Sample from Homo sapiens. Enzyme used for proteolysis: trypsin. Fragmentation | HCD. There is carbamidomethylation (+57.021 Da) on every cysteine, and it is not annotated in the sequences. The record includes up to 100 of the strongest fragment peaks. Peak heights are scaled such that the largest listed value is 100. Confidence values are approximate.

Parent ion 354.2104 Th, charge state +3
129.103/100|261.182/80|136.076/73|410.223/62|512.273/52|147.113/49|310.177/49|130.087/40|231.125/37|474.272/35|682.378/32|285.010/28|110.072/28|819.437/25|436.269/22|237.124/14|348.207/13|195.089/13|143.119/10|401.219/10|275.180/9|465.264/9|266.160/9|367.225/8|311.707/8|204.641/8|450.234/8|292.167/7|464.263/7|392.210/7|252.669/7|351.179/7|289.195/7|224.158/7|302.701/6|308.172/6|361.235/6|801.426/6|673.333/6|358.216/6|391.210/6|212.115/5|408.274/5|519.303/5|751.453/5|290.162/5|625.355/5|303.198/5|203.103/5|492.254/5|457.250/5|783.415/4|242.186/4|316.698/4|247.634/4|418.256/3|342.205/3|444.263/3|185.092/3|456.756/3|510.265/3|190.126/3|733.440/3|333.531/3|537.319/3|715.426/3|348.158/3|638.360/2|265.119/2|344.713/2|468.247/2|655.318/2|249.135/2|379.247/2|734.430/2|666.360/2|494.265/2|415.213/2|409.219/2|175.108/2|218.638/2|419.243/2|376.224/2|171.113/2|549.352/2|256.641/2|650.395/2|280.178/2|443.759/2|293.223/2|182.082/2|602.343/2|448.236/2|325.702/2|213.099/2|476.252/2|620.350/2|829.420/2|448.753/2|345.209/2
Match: LKHGLTTYK
Est. probability: 99%
Other candidates: none
Mods: none
Elemental formula: C49H81N13O13
Backbone bonds with an ion: 8 of 8
Source protein: Protein cordon-bleu (COBL, O75128)
Location: 701-709
Neutral mass: 1059.609 Da
Residues the ladder does not order: none
Peak assignments: immonium H = 110.07, y1-H2O = 129.10, y1-NH3 = 130.09, immonium Y = 136.08, internal GL-CO = 143.12, y1 = 147.11, internal GL = 171.11, internal TT-CO = 175.11, internal TT-H2O = 185.09, b3 2+ = 190.13, internal HG = 195.09, internal TT = 203.10, b4 2+ = 218.64, internal TY-CO = 237.12, b2 = 242.19, y4-H2O 2+ = 247.63, y4 2+ = 256.64, internal TY = 265.12, internal KH = 266.16, b5 2+ = 275.18, y2-H2O = 292.17, internal HGL = 308.17, y2 = 310.18, b6-H2O 2+ = 316.70, b6 2+ = 325.70, precursor-H2O 3+ = 348.21, b3-H2O = 361.24, b7-H2O 2+ = 367.23, b7 2+ = 376.22, b3 = 379.25, y7-H2O 2+ = 401.22, a4 = 408.27, internal HGLT = 409.22, y7 2+ = 410.22, b4-H2O = 418.26, b4-NH3 = 419.24, b4 = 436.27, b8-H2O 2+ = 448.75, y8-H2O 2+ = 465.26, y8 2+ = 474.27, y4-H2O = 494.27, y4 = 512.27, b5 = 549.35, y5 = 625.36, b6 = 650.40, y6 = 682.38, b7-H2O = 733.44, b7-NH3 = 734.43, b7 = 751.45, y7-H2O = 801.43, y7 = 819.44